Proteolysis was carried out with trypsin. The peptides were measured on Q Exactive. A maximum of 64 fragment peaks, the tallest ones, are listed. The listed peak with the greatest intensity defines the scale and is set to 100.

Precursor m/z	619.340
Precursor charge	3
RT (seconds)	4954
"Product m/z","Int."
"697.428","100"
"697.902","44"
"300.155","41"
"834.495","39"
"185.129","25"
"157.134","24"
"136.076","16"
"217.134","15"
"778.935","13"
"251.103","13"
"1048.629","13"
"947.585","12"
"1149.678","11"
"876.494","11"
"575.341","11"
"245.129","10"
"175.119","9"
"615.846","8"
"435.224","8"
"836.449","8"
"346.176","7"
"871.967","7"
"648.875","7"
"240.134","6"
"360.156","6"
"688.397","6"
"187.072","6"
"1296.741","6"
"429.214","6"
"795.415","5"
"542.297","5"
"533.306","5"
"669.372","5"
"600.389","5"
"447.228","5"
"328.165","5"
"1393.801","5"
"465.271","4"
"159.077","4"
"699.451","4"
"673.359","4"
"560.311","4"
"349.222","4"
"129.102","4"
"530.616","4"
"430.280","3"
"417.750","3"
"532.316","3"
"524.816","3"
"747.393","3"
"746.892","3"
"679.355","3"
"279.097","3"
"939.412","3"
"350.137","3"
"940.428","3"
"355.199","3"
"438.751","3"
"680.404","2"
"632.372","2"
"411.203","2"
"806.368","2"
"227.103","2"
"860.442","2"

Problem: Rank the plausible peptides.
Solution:
* IADYPFTTLHPGLGVVR: very high

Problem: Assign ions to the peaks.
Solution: 136.076 is immonium Y, 157.134 is a2, 159.077 is internal AD-CO, 175.119 is y1, 185.129 is b2, 187.072 is internal AD, 217.134 is internal PF-CO, 245.129 is internal PF, 251.103 is internal DY-CO, 279.097 is internal DY, 300.155 is b3, 328.165 is internal PFT-H2O, 346.176 is internal PFT, 349.222 is y7++, 350.137 is internal ADY, 417.750 is y8++, 430.280 is y4, 524.816 is y10++, 560.311 is internal PFTTL, 575.341 is y11++, 600.389 is y6, 648.875 is y12++, 680.404 is y7-NH3, 688.397 is y13-H2O++, 697.428 is y7, 778.935 is y14++, 834.495 is y8, 836.449 is y15++, 871.967 is y16++, 947.585 is y9, 1048.629 is y10, 1149.678 is y11, 1296.741 is y12, 1393.801 is y13